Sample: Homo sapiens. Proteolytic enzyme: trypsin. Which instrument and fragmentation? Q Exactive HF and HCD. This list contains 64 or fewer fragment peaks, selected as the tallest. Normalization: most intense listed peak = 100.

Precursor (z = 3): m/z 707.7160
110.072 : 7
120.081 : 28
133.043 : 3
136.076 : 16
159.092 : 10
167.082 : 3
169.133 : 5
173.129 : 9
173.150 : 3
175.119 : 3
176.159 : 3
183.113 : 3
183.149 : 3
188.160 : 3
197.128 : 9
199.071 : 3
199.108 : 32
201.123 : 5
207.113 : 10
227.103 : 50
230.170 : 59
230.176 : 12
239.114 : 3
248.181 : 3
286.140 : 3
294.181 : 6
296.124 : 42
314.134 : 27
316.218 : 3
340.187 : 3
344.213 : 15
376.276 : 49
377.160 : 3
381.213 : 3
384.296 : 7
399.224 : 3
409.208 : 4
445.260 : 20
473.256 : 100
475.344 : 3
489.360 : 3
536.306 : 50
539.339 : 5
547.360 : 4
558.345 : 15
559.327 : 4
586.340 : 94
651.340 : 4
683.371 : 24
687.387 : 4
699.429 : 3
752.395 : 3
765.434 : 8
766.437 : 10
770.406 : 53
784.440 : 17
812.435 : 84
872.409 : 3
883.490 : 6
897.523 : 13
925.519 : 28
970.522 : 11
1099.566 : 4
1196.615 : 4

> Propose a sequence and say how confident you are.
{"[TMT6plex]-NEIPEIPESISFC[Carbamidomethyl]K[TMT6plex]": 0.99}

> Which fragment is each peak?
b2 473.256, b3 586.340, b5 812.435, intact tag 230.170, y4 770.406, int(PE) 227.103, y2 536.306, y1 376.276, int(PES-H2O) 296.124, int(PE-CO) 199.108, immonium F 120.081, b6 925.519, int(PES) 314.134, y3 683.371, a2 445.260, a5 784.440, b1 344.213, a3 558.345, a6 897.523, y6 970.522, int(SI-CO) 173.129, y5 883.490, int(SI) 201.123, y8 1196.615, y7 1099.566, y4-H2O 752.395, immonium C(cam) 133.043, int(EIP) 340.187, a1 316.218, int(SI-H2O) 183.113

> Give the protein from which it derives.
Leucine-rich repeat-containing protein 1 (LRRC1, Q9BTT6), residues 92 to 105.